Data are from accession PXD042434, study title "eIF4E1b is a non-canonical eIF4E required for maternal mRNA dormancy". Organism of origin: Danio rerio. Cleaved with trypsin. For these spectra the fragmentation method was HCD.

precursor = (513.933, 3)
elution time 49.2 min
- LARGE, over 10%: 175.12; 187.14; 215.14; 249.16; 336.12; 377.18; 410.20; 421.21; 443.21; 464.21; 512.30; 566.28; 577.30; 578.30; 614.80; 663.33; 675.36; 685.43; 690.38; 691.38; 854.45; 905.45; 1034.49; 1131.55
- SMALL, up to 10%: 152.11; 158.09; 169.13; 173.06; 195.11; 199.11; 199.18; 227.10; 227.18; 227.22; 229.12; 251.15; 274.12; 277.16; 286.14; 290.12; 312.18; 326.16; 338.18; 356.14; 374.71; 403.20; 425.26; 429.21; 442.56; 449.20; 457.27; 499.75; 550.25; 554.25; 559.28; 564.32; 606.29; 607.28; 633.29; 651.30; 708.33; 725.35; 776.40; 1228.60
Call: LTPPPEETYSLHR - very strong, 99%
Explained intensity: 39%
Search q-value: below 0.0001
From protein: Atypical kinase COQ8A, mitochondrial (coq8ab, E7F0M3)
Measured neutral mass: 1538.777 Da
Fragment ions: y1-17 158.09, y1 175.12, a2 187.14, b2 215.14, y2 312.18, y5^2 338.18, int PEE 356.14, y10^3 410.20, int PPPE 421.21, y3 425.26, y11^3 442.56, y4 512.30, int PPPEE 550.25, int PPEET 554.25, y9^2 566.28, y10-17^2 606.29, y10^2 614.80, int PPPEET 651.30, y11^2 663.33, y5 675.36, y6 776.40, y7 905.45, y8 1034.49, y9 1131.55
Further peaks fit a co-eluting peptide: GDYLLSSDR, charge 2, m/z 513.25; its peaks: b2 173.06, b3 336.12, y3 377.18, b4 449.20, y4 464.21, y5 577.30, y6 690.38